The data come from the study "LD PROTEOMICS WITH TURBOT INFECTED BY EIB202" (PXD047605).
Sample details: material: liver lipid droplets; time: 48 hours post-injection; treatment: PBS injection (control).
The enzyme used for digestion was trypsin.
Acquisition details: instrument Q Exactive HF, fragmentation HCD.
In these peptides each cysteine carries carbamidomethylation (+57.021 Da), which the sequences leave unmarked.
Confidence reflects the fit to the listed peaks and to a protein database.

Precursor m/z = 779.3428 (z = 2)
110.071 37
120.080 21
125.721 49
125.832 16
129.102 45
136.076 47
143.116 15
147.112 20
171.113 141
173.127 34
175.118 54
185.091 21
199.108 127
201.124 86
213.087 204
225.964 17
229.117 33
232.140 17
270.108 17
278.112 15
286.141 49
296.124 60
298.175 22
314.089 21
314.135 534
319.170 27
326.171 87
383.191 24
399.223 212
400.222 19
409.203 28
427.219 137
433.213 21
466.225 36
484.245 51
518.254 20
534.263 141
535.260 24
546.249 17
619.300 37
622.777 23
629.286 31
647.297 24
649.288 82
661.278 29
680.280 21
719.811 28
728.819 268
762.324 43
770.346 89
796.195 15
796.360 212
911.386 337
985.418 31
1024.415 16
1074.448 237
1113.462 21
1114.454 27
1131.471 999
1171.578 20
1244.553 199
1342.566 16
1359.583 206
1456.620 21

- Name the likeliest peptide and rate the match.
  TPDIGYDFDTNSGR (confidence 99%)

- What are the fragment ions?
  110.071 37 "unassigned"
120.080 21 "imm F"
125.721 49 "unassigned"
125.832 16 "unassigned"
129.102 45 "unassigned"
136.076 47 "imm Y"
143.116 15 "unassigned"
147.112 20 "unassigned"
171.113 141 "a2"
173.127 34 "unassigned"
175.118 54 "y1"
185.091 21 "int. PD-28"
199.108 127 "b2"
201.124 86 "int. DI-28"
213.087 204 "int. PD"
225.964 17 "unassigned"
229.117 33 "int. DI"
232.140 17 "y2"
270.108 17 "unassigned"
278.112 15 "unassigned"
286.141 49 "a3"
296.124 60 "b3-18"
298.175 22 "unassigned"
314.089 21 "unassigned"
314.135 534 "b3"
319.170 27 "y3"
326.171 87 "int. PDI"
383.191 24 "int. PDIG"
399.223 212 "a4"
400.222 19 "unassigned"
409.203 28 "b4-18"
427.219 137 "b4"
433.213 21 "y4"
466.225 36 "b5-18"
484.245 51 "b5"
518.254 20 "unassigned"
534.263 141 "y5"
535.260 24 "unassigned"
546.249 17 "unassigned"
619.300 37 "unassigned"
622.777 23 "y11^2+"
629.286 31 "b6-18"
647.297 24 "b6"
649.288 82 "y6"
661.278 29 "int. PDIGYD"
680.280 21 "unassigned"
719.811 28 "y13-18^2+"
728.819 268 "y13^2+"
762.324 43 "b7"
770.346 89 "parent-18^2+"
796.195 15 "unassigned"
796.360 212 "y7"
911.386 337 "y8"
985.418 31 "unassigned"
1024.415 16 "b9"
1074.448 237 "y9"
1113.462 21 "y10-18"
1114.454 27 "y10-17"
1131.471 999 "y10"
1171.578 20 "unassigned"
1244.553 199 "y11"
1342.566 16 "y12-17"
1359.583 206 "y12"
1456.620 21 "y13"

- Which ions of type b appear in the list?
  b2, b3, b4, b5, b6, b7 and b9.